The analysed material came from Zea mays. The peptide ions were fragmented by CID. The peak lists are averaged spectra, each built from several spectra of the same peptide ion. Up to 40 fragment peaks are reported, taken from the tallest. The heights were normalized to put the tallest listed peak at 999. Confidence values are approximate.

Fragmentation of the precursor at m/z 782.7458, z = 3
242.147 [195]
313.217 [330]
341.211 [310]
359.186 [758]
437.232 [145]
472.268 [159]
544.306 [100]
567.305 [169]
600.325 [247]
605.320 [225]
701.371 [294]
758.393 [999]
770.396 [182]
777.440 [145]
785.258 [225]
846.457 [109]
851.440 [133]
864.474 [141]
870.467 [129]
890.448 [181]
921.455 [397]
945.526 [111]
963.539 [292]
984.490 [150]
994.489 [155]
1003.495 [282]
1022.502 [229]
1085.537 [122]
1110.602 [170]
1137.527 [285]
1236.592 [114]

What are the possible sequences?
AIGVPEPLSVFVDTYGTGAIPDK
Match probability: 99%

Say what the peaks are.
242.15 b3+, 313.22 a4+, 341.21 b4+, 359.19 y3+, 437.23 internal PEPL, 472.27 y4+, 544.31 internal PLSVF, 567.31 b6+, 600.33 y6+, 701.37 y7+, 758.39 y8+, 777.44 b8+, 846.46 b9-H2O+, 864.47 b9+, 890.45 y17++, 921.46 y9+, 945.53 b10-H2O+, 963.54 b10+, 994.49 y19-H2O++, 1003.50 y19++, 1022.50 y10+, 1110.60 b11+, 1137.53 y11+, 1236.59 y12+

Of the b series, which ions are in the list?
b3, b4, b6, b8, b9, b10 and b11.

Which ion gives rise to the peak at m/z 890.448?
The signal at m/z 890.448 is annotated y17++: the last 17 residues (PLSVFVDTYGTGAIPDK), charge 2+.

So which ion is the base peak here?
It is y8+ at m/z 758.393: the last 8 residues (GTGAIPDK), charge 1+.

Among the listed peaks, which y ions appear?
y3, y4, y6, y7, y8, y9, y10, y11, y12, y17 and y19.